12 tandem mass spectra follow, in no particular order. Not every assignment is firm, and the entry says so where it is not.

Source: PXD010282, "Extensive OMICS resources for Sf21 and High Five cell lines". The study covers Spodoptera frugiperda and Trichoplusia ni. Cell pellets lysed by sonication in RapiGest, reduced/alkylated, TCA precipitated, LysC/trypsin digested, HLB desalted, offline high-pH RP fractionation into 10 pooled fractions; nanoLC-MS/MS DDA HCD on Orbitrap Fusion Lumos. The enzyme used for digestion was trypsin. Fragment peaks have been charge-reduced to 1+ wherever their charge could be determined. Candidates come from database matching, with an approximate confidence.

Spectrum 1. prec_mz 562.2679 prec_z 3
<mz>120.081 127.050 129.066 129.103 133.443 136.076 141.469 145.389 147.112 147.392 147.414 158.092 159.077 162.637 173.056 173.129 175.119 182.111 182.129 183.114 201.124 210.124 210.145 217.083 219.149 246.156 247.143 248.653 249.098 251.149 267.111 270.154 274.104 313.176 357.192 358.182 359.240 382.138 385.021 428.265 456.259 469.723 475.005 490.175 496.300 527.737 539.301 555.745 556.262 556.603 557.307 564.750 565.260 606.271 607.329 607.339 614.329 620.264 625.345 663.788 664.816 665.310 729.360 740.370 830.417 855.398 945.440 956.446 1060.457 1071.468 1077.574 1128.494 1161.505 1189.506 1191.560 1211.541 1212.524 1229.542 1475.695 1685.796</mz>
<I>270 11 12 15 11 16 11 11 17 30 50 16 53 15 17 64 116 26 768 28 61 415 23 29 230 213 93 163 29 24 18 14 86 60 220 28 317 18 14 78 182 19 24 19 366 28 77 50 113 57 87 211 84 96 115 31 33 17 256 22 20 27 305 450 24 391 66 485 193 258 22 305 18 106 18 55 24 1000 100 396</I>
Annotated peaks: nothing assigned
Putative peptide: none found
Measured neutral mass: 1683.782 Da

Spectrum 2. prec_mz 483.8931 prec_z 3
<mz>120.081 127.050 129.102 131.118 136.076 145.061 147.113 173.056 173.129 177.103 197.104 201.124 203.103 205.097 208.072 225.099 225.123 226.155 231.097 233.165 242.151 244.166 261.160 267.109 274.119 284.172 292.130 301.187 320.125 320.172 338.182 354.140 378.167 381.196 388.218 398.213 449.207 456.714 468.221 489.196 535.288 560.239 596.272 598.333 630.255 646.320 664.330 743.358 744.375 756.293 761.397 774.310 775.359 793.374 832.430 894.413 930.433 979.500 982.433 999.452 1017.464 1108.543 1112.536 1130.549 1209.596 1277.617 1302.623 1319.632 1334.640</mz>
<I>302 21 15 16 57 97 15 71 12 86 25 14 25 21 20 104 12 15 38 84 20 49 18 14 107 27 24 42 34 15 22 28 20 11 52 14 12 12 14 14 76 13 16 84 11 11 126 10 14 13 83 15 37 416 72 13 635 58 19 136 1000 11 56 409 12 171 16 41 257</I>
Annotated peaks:
147.113 → y1 +K
244.166 → y2 +P
301.187 → y3 +G
388.218 → y4 +S
535.288 → y5 +F
664.330 → y6 +E
793.374 → y7 +E
930.433 → y8 +H
1017.464 → y9 +S
1130.549 → y10 +I
1277.617 → y11 +F
1334.640 → y12 +G
173.056 → b2 +N[Deamidated]G
320.125 → b3 +F
129.102 → y1-H2O
226.155 → y2-H2O
646.320 → y6-H2O
775.359 → y7-H2O
456.714 → y8-H2O++
999.452 → y9-H2O
1112.536 → y10-H2O
145.061 → a2
292.130 → a3
173.129 → IS-CO internal
177.103 → GF-CO internal
197.104 → SH-CO internal
201.124 → IS internal
205.097 → GF internal
225.099 → SH internal
233.165 → FI-CO internal
261.160 → FI internal
267.109 → HE internal
320.172 → ISH-H2O internal
338.182 → ISH internal
354.140 → SHE internal
120.081 → Imm-F
Putative peptide: N[Deamidated]GFISHEEFSGPK, probability 0.90
Elemental formula: C65H92N16O22; Precursor error: +0.2 ppm; Measured neutral mass: 1448.657 Da

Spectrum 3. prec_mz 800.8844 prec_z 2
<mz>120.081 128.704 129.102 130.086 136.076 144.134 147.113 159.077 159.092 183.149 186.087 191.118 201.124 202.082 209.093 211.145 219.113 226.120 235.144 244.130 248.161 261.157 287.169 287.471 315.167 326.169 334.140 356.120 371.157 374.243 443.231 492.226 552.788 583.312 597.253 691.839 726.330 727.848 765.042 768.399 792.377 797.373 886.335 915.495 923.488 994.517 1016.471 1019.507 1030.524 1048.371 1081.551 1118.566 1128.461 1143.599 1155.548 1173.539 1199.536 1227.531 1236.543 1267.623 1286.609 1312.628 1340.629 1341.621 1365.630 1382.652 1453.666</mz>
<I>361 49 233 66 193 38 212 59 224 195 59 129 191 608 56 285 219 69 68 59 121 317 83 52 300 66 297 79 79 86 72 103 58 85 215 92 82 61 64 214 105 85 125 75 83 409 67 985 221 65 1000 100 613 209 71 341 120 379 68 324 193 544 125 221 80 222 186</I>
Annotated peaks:
147.113 → y1 +K
261.157 → y2 +N
374.243 → y3 +L
923.488 → y8
994.517 → y9 +A
1081.551 → y10 +S
1267.623 → y11 +W
1382.652 → y12 +D
691.839 → y12++
219.113 → b2 +FA
334.140 → b3 +D
886.335 → b8
1128.461 → b10 +IE
1227.531 → b11 +V
1340.629 → b12 +L
129.102 → y1-H2O
130.086 → y1-NH3
244.130 → y2-NH3
1365.630 → y12-NH3
191.118 → a2
1199.536 → a11
1312.628 → a12
792.377 → p-NH3++
159.077 → SA internal
120.081 → Imm-F
159.092 → Imm-W
Putative peptide: FADWSAADIEVLNK with a sodium ion in place of a proton (+21.982 Da); the site is not settled, probability 0.90
Measured neutral mass: 1599.754 Da

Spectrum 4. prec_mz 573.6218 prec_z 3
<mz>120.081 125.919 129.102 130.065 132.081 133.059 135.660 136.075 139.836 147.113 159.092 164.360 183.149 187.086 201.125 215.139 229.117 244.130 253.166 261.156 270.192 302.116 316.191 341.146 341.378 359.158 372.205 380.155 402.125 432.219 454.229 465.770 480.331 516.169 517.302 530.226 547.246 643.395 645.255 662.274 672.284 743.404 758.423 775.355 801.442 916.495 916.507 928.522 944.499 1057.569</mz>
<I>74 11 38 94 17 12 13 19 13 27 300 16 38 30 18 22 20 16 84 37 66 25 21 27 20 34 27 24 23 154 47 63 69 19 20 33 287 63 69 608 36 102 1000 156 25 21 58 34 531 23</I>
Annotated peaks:
147.113 → y1 +K
261.156 → y2 +N
432.219 → y4 +GN
547.246 → y5 +N[Deamidated]
662.274 → y6 +D
775.355 → y7 +L
270.192 → b2 +LR
480.331 → b4 +PI
643.395 → b5 +Y
758.423 → b6 +D
944.499 → b7 +W
1057.569 → b8 +L
129.102 → y1-H2O
244.130 → y2-NH3
530.226 → y5-NH3
645.255 → y6-NH3
253.166 → b2-NH3
916.507 → a7
201.125 → LD-CO internal
229.117 → LD internal
302.116 → DW internal
402.125 → DN[Deamidated]GN internal
136.075 → Imm-Y
159.092 → Imm-W
Putative peptide: LRPIYDWLDN[Deamidated]GNNK, probability 0.95
Elemental formula: C77H115N21O24; Precursor error: +0.7 ppm; Measured neutral mass: 1717.844 Da

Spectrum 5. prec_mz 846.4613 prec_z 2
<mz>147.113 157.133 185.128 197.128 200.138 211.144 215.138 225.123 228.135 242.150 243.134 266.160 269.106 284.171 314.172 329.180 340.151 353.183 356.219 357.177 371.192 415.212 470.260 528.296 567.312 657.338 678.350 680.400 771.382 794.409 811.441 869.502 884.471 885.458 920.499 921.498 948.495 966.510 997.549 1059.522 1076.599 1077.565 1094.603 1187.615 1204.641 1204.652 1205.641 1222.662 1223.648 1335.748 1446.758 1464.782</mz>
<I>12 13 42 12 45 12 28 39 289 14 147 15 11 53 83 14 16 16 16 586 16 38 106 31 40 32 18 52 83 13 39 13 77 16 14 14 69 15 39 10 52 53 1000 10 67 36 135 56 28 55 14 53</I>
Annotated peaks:
147.113 → y1 +K
284.171 → y2 +H
415.212 → y3 +M
528.296 → y4 +L
657.338 → y5 +E
771.382 → y6 +N
884.471 → y7 +L
997.549 → y8 +I
1094.603 → y9 +P
1222.662 → y10 +Q
1335.748 → y11 +L
1464.782 → y12 +E
228.135 → b2 +[Carbamyl]-AI
357.177 → b3 +E
470.260 → b4 +L
266.160 → y2-H2O
1076.599 → y9-H2O
1204.652 → y10-H2O
1205.641 → y10-NH3
678.350 → b6-NH3
200.138 → a2
329.180 → a3
211.144 → PI internal
215.138 → IE-CO internal
225.123 → IE-H2O internal
242.150 → LQ internal
243.134 → IE internal
269.106 → MH internal
353.183 → ELQ-H2O internal
356.219 → IEL internal
371.192 → ELQ internal
567.312 → PILNE internal
680.400 → PILNEL internal
Putative peptide: [Carbamyl]-AIELQPILNELMHK, probability 0.85
Elemental formula: C75H126N20O22S; Precursor error: +0.2 ppm; Measured neutral mass: 1690.908 Da

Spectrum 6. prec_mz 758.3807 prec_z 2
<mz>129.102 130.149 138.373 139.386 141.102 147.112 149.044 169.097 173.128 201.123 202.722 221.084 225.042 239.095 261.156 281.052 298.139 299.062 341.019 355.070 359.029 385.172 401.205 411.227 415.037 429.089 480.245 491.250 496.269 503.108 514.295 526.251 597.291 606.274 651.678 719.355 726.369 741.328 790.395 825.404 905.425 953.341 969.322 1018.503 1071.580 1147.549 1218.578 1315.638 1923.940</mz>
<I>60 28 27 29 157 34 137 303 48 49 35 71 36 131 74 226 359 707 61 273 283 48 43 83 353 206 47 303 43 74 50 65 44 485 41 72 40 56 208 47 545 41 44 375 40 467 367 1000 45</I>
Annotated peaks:
147.112 → y1 +K
261.156 → y2 +N
491.250 → y4 +TE
606.274 → y5 +N[Deamidated]
719.355 → y6 +L
790.395 → y7 +A
905.425 → y8 +D
1018.503 → y9 +I
1147.549 → y10 +E
1218.578 → y11 +A
1315.638 → y12 +P
201.123 → b2 +LS
726.369 → b7
129.102 → y1-H2O
480.245 → b5-H2O
173.128 → a2
141.102 → PA-CO internal
169.097 → PA internal
298.139 → PAE internal
385.172 → SPAE internal
401.205 → ALN[Deamidated]T internal
411.227 → PAEI internal
526.251 → PAEID internal
597.291 → PAEIDA internal
Putative peptide: LSPAEIDALN[Deamidated]TENK, probability 0.99
Elemental formula: C64H106N16O26; Precursor error: +0.3 ppm; Measured neutral mass: 1514.747 Da

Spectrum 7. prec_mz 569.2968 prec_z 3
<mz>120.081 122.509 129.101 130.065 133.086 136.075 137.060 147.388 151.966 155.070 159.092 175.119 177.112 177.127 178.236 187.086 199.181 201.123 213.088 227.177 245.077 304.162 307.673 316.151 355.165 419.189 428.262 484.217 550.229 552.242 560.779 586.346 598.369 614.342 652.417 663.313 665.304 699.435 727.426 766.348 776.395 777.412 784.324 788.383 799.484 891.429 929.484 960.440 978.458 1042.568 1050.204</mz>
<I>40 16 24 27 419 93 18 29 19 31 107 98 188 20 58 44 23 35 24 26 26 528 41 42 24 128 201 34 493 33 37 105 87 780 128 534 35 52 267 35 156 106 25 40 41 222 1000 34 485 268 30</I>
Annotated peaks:
175.119 → y1 +R
304.162 → y2 +E
419.189 → y3 +D
550.229 → y4 +M
663.313 → y5 +L
776.395 → y6 +L
891.429 → y7 +D
978.458 → y8 +S
428.262 → b4
614.342 → b5 +W
307.673 → b5++
727.426 → b6 +L
929.484 → b8 +SD
1042.568 → b9 +L
960.440 → y8-H2O
586.346 → a5
699.435 → a6
199.181 → LL-CO internal
201.123 → SL internal
227.177 → LL internal
245.077 → DE internal
316.151 → LSD internal
159.092 → Imm-W
Putative peptide: RASLWLSDLLMDER selected as M+1, probability 0.99
Elemental formula: C74H121N21O23S; Measured neutral mass: 1704.869 Da (M+1 peak)

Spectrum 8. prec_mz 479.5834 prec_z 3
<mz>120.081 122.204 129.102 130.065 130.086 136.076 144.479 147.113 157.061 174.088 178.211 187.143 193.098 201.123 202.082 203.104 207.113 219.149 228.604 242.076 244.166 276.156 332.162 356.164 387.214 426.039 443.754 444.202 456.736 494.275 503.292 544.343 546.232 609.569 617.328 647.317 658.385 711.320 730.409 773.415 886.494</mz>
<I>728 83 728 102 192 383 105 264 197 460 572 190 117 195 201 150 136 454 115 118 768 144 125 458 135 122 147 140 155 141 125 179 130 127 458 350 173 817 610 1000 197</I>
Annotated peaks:
147.113 → y1 +K
244.166 → y2 +P
544.343 → y5 +TAK
658.385 → y6 +N
773.415 → y7 +N[Deamidated]
387.214 → y7++
886.494 → y8 +L
443.754 → y8++
494.275 → y9++ +T
202.082 → b2 +NS
129.102 → y1-H2O
130.086 → y1-NH3
174.088 → a2
120.081 → Imm-F
Putative peptide: NSFTTLN[Deamidated]NTAKPK, probability 0.95
Elemental formula: C62H101N17O22; Precursor error: -1.6 ppm; Measured neutral mass: 1435.728 Da

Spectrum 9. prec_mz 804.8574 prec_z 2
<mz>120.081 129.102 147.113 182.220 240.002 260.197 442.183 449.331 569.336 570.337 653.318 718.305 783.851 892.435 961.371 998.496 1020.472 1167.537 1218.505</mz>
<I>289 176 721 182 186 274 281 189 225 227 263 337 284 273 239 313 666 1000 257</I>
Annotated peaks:
147.113 → y1 +K
260.197 → y2 +I
1020.472 → y8
1167.537 → y9 +F
442.183 → b3 +[Carbamyl]-FNH
718.305 → b5 +FE
961.371 → b7 +DQ
129.102 → y1-H2O
120.081 → Imm-F
Putative peptide: [Carbamyl]-FNHFEDQEQMIK, probability 0.85
Elemental formula: C70H101N19O23S; Precursor error: -2.2 ppm; Measured neutral mass: 1607.700 Da

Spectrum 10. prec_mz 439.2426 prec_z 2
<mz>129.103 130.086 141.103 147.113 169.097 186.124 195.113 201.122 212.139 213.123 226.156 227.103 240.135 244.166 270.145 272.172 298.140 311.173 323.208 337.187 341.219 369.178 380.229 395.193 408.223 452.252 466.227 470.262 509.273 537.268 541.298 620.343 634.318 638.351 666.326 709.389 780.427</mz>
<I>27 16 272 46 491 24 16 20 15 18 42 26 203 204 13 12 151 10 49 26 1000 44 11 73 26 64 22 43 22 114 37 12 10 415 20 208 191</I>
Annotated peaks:
147.113 → y1 +K
244.166 → y2 +P
341.219 → y3 +P
470.262 → y4 +E
541.298 → y5 +A
638.351 → y6 +P
709.389 → y7 +A
780.427 → y8 +A
169.097 → b2 +PA
240.135 → b3 +A
337.187 → b4 +P
408.223 → b5 +A
537.268 → b6 +E
634.318 → b7 +P
129.103 → y1-H2O
130.086 → y1-NH3
226.156 → y2-H2O
323.208 → y3-H2O
452.252 → y4-H2O
620.343 → y6-H2O
141.103 → a2
212.139 → a3
380.229 → a5
509.273 → a6
195.113 → PP internal
227.103 → EP internal
298.140 → PAE internal
311.173 → AAPA internal
369.178 → APAE internal
395.193 → PAEP internal
Putative peptide: PAAPAEPPK, probability 0.99
Elemental formula: C40H64N10O12; Precursor error: +0.1 ppm; Measured neutral mass: 876.471 Da

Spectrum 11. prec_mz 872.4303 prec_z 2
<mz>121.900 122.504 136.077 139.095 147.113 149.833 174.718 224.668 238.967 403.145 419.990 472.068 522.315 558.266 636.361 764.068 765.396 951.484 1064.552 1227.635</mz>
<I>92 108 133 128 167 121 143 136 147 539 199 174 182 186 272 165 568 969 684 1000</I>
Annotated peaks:
522.315 → y4
636.361 → y5 +N
765.396 → y6 +E
951.484 → y7 +W
1064.552 → y8 +L
1227.635 → y9 +Y
403.145 → b4
136.077 → Imm-Y
Putative peptide: SAEDIYLWENPLHR selected as M+1, probability 0.99
Elemental formula: C79H115N21O24; Measured neutral mass: 1742.846 Da (M+1 peak)

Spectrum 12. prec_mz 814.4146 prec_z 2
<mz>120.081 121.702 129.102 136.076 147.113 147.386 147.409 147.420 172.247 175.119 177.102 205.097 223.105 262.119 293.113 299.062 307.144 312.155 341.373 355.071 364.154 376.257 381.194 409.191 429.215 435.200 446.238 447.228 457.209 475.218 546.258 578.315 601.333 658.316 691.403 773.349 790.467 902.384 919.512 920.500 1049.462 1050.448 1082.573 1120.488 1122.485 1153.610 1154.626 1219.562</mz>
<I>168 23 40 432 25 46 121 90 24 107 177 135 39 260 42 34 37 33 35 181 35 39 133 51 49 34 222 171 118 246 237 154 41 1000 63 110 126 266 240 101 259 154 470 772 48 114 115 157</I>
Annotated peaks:
147.113 → y1 +K
376.257 → y3 +TK
578.315 → y5 +SD
691.403 → y6 +L
790.467 → y7 +V
919.512 → y8 +E
1082.573 → y9 +Y
1153.610 → y10 +A
312.155 → b3 +[Glu->pyro-Glu]-EIS
475.218 → b4 +Y
546.258 → b5 +A
129.102 → y1-H2O
457.209 → b4-H2O
136.076 → Imm-Y
Putative peptide: [Glu->pyro-Glu]-EISYAYEVLSDTKK, probability 0.70
Measured neutral mass: 1626.815 Da